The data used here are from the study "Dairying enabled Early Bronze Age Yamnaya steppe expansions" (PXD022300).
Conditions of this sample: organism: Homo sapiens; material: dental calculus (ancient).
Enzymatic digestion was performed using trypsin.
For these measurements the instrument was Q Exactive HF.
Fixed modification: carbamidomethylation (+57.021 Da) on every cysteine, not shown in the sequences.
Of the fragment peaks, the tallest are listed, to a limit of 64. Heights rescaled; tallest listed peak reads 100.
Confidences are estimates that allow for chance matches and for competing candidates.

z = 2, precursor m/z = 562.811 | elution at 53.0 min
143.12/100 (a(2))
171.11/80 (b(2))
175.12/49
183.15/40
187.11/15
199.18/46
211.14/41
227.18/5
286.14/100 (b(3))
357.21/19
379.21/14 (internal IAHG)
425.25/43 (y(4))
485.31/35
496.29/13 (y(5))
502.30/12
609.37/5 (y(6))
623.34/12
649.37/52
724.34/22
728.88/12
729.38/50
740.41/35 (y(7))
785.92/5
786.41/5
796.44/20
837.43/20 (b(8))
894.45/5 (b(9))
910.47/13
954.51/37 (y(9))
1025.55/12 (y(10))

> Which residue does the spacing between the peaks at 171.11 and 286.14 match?
Peak-to-peak difference 115.03; matches aspartate (D), residue mass 115.03.

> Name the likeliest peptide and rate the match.
VADVMIAHGIV [firm]

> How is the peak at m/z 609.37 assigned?
m/z 609.37 is labelled y(6), which refers to the last 6 residues (IAHGIV), charge 1+.

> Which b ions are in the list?
b2, b3, b8 and b9.

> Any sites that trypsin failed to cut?
None.